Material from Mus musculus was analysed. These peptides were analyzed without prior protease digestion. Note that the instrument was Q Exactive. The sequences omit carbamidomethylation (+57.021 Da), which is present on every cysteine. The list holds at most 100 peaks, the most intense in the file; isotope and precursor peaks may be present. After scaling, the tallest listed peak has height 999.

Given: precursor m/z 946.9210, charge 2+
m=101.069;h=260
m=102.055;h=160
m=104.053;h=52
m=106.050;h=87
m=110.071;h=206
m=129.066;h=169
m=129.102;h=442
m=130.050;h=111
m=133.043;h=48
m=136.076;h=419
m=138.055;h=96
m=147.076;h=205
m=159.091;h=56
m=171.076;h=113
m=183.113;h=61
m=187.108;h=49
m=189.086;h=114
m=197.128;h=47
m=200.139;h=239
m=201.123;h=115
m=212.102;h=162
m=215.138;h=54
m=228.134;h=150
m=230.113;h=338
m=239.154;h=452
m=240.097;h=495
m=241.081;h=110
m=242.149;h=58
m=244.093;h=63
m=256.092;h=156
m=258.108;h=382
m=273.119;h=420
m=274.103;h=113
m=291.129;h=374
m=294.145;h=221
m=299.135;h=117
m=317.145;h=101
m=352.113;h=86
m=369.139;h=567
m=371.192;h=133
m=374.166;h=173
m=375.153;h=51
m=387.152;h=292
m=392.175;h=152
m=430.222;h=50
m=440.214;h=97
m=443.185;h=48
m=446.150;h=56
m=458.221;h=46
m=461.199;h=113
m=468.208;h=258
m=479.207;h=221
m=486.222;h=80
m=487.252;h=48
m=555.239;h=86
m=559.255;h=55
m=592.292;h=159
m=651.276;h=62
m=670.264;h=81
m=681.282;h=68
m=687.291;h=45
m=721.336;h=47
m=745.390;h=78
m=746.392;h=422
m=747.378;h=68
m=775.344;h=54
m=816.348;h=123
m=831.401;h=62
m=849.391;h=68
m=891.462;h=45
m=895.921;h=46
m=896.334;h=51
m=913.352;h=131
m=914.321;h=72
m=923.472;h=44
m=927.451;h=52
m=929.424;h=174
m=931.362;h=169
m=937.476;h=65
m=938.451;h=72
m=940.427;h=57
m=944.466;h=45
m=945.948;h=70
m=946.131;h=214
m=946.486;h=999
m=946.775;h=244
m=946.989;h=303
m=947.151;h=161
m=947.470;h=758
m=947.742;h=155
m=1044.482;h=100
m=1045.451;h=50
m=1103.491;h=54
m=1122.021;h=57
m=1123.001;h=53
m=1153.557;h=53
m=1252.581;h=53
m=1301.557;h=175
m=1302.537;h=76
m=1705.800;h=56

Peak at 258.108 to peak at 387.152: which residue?
The difference is 129.044, which corresponds to glutamate (E), residue mass 129.043.

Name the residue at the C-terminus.
Serine (S).

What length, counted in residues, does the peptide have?
The peptide is 17 residues long.

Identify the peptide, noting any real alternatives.
  EQEVSDNELQELSTQGS, 0.99

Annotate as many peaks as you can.
102.06	a1
106.05	y1
171.08	int ST-H2O
183.11	int LS-H2O
187.11	int VS
189.09	int ST
201.12	int LS
230.11	a2
240.10	b2-H2O
241.08	b2-NH3
242.15	int LQ
244.09	int NE
258.11	b2
273.12	y3-H2O
274.10	y3-NH3
291.13	y3
299.14	int STQ-H2O
317.15	int STQ
369.14	b3-H2O
371.19	int ELQ
374.17	y4-H2O
375.15	y4-NH3
387.15	b3
392.18	y4
446.15	int SDNE
458.22	a4
461.20	y5-H2O
468.21	b4-H2O
479.21	y5
486.22	b4
555.24	b5-H2O
592.29	y6
670.26	b6-H2O
721.34	y7
831.40	y8-H2O
849.39	y8
913.35	b8-H2O
914.32	b8-NH3
931.36	b8
944.47	y9-H2O
1301.56	b11

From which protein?
Clusterin (Clu, Q06890), residues 22 to 38.

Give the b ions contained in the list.
b2, b3, b4, b8 and b11.

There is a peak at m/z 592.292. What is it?
For m/z 592.292, the assignment is y6: the last 6 residues (LSTQGS), charge 1+.

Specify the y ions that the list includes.
y1, y3, y4, y5, y6, y7 and y8.